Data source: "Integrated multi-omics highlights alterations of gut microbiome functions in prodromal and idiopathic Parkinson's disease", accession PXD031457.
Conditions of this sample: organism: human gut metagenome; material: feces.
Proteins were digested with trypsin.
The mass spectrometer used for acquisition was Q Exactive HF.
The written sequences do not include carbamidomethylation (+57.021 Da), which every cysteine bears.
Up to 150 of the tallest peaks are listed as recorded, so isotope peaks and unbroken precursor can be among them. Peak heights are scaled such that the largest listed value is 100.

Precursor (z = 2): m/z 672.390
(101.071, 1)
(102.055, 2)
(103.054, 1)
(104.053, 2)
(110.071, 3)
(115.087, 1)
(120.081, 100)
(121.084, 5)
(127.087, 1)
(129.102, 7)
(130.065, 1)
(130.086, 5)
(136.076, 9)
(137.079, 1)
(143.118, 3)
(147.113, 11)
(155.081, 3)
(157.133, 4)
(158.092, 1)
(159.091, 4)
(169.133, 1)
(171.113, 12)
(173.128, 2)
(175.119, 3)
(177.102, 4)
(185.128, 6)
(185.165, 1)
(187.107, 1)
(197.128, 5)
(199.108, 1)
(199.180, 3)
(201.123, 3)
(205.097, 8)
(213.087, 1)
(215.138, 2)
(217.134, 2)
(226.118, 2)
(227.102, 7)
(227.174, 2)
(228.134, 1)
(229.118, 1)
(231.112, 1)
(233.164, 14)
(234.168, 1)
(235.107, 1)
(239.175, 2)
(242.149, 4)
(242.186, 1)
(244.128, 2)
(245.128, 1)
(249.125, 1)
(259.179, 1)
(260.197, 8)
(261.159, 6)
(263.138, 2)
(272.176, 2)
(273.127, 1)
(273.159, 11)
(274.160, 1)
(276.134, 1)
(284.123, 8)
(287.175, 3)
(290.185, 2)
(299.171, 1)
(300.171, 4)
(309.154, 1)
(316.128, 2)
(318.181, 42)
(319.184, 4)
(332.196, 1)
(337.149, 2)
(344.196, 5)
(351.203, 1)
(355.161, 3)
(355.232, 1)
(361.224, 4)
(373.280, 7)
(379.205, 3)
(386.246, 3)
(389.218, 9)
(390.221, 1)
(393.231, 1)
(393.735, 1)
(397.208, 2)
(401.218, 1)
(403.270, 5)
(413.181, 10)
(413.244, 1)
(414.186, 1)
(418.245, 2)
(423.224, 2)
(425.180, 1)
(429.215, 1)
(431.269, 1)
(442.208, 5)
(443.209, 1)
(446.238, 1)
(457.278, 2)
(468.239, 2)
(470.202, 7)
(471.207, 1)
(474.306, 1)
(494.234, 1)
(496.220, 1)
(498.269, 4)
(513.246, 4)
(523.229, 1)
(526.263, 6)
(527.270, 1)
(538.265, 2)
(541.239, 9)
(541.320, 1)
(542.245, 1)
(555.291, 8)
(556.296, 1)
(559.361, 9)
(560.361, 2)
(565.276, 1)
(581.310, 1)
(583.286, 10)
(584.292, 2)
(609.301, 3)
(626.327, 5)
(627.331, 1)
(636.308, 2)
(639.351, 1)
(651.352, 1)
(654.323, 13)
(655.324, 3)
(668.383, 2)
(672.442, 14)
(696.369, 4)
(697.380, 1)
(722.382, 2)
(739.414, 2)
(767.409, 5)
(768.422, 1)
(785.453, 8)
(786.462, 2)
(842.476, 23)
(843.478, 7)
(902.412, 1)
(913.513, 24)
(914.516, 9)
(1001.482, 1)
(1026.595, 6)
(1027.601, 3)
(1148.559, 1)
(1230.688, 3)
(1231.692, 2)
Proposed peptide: IGFLAGPEWIIK
Reliability: very strong, 99%
Modified residues: none
Formula: C67H102N14O15
Monoisotopic mass: 1342.7649 Da
Explained intensity: 68%
Cleavages seen: 10 of 11
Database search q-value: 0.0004
Residues the ladder does not order: P7-E8
Fragment ions: 102.055 is imm E; 120.081 is imm F; 121.084 is imm F isotope; 127.087 is int(GP-28); 129.102 is y1-18; 130.086 is y1-17; 143.118 is a2; 147.113 is y1; 155.081 is int(GP); 157.133 is int(LA-28); 159.091 is imm W; 171.113 is b2; 177.102 is int(GF-28); 185.128 is int(LA); 199.108 is int(PE-28); 199.180 is int(II-28); 205.097 is int(GF); 226.118 is int(AGP); 227.102 is int(PE); 227.174 is int(II); 233.164 is int(FL-28); 234.168 is int(FL-28) isotope; 242.149 is int(LAG); 242.186 is y2-18; 260.197 is y2; 261.159 is int(FL); 284.123 is int(GPE); 290.185 is a3; 300.171 is b3-18; 316.128 is int(EW); 318.181 is b3; 319.184 is b3 isotope; 332.196 is int(FLA); 355.161 is int(AGPE); 373.280 is y3; 389.218 is int(GFLA); 390.221 is int(GFLA) isotope; 393.231 is y6^2+; 393.735 is y6^2+ isotope; 403.270 is a4; 413.181 is int(PEW); 414.186 is int(PEW) isotope; 429.215 is int(EWI); 431.269 is b4; 470.202 is int(GPEW); 471.207 is int(GPEW) isotope; 526.263 is int(PEWI); 527.270 is int(PEWI) isotope; 559.361 is y4; 560.361 is y4 isotope; 639.351 is int(PEWII); 767.409 is b8-18; 768.422 is y6-17; 785.453 is y6; 786.462 is y6 isotope; 842.476 is y7; 843.478 is y7 isotope; 913.513 is y8; 914.516 is y8 isotope; 1026.595 is y9; 1027.601 is y9 isotope; 1230.688 is y11; 1231.692 is y11 isotope
Another precursor seems to contribute: VPFVNFFDGFR/2 at m/z 672.84, with 175.119 is y1; 197.128 is b2; 344.196 is b3; 379.205 is y3; 494.234 is y4; 902.412 is y7; 1001.482 is y8